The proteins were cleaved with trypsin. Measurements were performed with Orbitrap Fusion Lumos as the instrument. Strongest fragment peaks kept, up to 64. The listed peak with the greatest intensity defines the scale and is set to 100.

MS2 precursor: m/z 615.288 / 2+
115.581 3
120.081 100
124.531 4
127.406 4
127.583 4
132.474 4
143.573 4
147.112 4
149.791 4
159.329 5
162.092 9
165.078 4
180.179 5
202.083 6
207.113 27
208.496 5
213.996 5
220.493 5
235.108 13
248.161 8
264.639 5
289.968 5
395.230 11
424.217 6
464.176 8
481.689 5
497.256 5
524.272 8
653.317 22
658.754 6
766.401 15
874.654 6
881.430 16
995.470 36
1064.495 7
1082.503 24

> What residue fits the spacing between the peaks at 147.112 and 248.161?
Delta = 101.049; match: threonine (T) (residue mass 101.048).

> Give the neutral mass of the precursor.
1228.561 Da, found by subtracting 1.00728 from the m/z and multiplying the difference by 2.

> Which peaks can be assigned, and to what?
y1 = 147.112; y2 = 248.161; y3 = 395.230; y4 = 524.272; y5 = 653.317; y6 = 766.401; y7 = 881.430; y8 = 995.470; y9 = 1082.503; b2 = 235.108; b4 = 464.176; y9-H2O = 1064.495; a2 = 207.113; int. SN = 202.083; immonium F = 120.081

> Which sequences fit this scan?
FSNDIEEFTK
Reliability: 0.99

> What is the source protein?
Eukaryotic translation initiation factor 3 subunit A (PBANKA_1428700, A0A509AUK4), residues 841 to 850.

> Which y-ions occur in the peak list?
y1, y2, y3, y4, y5, y6, y7, y8 and y9.